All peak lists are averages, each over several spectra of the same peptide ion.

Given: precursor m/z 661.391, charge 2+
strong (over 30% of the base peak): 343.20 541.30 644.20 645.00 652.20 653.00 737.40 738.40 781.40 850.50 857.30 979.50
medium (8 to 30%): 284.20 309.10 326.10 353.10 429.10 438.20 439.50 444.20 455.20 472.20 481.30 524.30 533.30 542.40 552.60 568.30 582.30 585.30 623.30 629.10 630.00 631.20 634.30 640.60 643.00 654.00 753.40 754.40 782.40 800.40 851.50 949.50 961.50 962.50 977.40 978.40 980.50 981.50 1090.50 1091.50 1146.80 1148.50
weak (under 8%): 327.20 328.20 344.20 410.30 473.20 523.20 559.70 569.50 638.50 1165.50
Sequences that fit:
* WRELPVPVIGR 99%
Elemental formula: C62H100N18O14; Calculated mass: 1320.7666 Da; Bond coverage: 6 of 10; Protein match: L-seryl-tRNA(Sec) selenium transferase (selA, P0A821); Position in protein: 428-438
Peaks accounted for:
  326.10 b2-NH3
  328.20 y3-NH3
  343.20 b2
  444.20 y4 or a3
  455.20 b3-NH3
  472.20 b3
  473.20 b3 isotope
  523.20 y5-H2O
  524.30 y5-NH3
  541.30 y5
  542.40 y5 isotope
  568.30 b4-NH3 or y10++
  585.30 b4
  623.30 y6-NH3
  652.20 precursor-H2O++
  737.40 y7
  738.40 y7 isotope
  753.40 a6
  781.40 b6
  782.40 b6 isotope
  850.50 y8
  851.50 y8 isotope
  949.50 a8
  961.50 y9-H2O
  977.40 b8
  978.40 b8 isotope
  979.50 y9
  980.50 y9 isotope
  1090.50 b9
  1091.50 b9 isotope

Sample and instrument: The sample was obtained from Escherichia coli. The spectra were recorded with CID fragmentation. Fragment tolerance: 0.5 m/z.